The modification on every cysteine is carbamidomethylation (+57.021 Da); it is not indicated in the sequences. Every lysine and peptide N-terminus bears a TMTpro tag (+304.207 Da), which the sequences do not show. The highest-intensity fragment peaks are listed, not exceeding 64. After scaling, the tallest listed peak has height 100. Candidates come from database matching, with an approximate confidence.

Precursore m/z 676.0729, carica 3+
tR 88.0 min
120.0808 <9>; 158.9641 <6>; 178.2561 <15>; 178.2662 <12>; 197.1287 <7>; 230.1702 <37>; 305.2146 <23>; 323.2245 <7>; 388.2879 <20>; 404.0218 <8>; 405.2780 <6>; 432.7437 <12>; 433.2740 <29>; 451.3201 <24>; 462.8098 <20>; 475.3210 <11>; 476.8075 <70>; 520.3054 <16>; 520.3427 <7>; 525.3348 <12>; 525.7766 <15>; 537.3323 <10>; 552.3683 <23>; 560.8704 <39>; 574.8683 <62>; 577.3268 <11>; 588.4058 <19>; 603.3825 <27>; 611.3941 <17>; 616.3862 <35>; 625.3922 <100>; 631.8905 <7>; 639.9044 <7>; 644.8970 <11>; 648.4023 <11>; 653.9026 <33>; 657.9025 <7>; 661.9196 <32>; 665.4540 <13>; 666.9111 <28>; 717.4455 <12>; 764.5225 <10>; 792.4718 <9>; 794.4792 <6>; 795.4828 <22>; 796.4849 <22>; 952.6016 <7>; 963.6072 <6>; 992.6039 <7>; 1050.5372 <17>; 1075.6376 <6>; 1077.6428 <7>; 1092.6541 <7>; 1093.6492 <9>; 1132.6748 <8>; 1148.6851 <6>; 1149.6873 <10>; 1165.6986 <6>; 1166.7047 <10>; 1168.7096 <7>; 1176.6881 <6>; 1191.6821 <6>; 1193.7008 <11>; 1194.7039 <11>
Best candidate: GIIEM[Oxidation]ADLVVITK (confidence 0.90)
Modifications: oxidation on M5
Precursor error: -3.6 ppm
Explained intensity: 12%
Protein: Methylmalonic aciduria type A homolog, mitochondrial (Mmaa, Q8C7H1)
Residues: 275-287
Protein's organism: Mus musculus
Residues whose order the peaks leave open: G1-I2, M5-V9
Peak annotations: y1 = 451.3201 | tag ion = 305.2146 | y2 = 552.3683 | b3 = 588.4058 | y3 = 665.4540 | b4 = 717.4455 | b2 = 475.3210 | y4 = 764.5225

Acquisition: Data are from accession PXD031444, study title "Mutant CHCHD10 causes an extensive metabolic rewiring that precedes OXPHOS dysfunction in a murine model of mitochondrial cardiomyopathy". This sample is of Mus musculus origin. Experimental condition: material: heart. Digestion protease: trypsin. Instrument = Orbitrap Fusion Lumos; fragmentation = HCD.